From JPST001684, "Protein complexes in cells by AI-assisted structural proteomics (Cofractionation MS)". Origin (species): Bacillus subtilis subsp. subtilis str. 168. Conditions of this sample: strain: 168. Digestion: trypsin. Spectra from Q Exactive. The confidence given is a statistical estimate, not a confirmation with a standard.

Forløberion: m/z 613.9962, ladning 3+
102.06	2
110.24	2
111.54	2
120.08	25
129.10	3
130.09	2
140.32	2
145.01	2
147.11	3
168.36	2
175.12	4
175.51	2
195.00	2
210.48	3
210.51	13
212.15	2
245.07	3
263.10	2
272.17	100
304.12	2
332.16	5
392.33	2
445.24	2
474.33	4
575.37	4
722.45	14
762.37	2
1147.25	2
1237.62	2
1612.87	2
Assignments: 102.06 immonium E; 120.08 immonium F; 129.10 y1-H2O; 130.09 y1-NH3; 147.11 y1; 474.33 y4; 575.37 y5; 722.45 y6
Candidate: NKEELFDEIFTTLLK
Estimated confidence: fairly confident, 90%
Other contenders: none in contention
Elemental formula: C85H134N18O27
Matched intensity: 27%
Bond coverage: 4 of 14
Source protein: Uncharacterized HTH-type transcriptional regulator YhgD (yhgD, P32398)
Protein positions: 47-61
Observed mass: 1838.967 Da